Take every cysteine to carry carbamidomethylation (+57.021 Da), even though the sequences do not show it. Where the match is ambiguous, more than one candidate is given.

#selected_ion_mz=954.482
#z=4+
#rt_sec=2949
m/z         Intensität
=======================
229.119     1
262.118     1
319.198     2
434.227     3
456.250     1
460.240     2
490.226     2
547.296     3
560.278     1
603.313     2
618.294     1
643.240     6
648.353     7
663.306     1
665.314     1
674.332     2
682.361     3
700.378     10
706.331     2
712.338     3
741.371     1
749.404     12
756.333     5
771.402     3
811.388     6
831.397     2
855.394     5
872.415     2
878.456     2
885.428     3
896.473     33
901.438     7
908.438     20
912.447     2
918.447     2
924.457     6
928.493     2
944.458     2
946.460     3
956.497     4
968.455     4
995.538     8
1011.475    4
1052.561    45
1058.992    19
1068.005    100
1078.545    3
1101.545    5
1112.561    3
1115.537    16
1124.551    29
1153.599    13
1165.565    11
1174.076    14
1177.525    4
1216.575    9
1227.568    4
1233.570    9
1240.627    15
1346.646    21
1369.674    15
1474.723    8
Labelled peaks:
319.198	y3
434.227	y4
648.353	y6
749.404	y7
896.473	y8
995.538	y9
1052.561	y10
1153.599	y11
1240.627	y12
1369.674	y13
665.314	b6
908.438	b8
560.278	b10++
1233.570	b11
1346.646	b12
946.460	b17++
1068.005	b20++
712.338	b20+++
1124.551	b21++
1174.076	b22++
878.456	y8-H2O
1058.992	b20-H2O++
1115.537	b21-H2O++
1165.565	b22-NH3++
229.119	DI internal
Call: ISTFSEKDPNNIKW[+15.9949]GSAGADIVVESTGVFTTLDTAK
How sure: leaning, 65%

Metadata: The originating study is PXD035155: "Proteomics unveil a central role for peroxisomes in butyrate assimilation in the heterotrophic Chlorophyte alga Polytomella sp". Sample origin: Polytomella sp. SAG 198.80. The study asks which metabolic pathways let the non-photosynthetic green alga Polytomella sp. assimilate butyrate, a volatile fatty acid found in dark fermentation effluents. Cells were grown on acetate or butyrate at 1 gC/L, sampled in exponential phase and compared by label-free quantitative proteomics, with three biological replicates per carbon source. Conditions of this sample: strain: SAG 198.80; material: cells; medium: HBP medium with butyrate (1 gC/L); time: exponential growth phase. The peptides result from digestion with trypsin. The mass spectrometer used for acquisition was Q Exactive HF.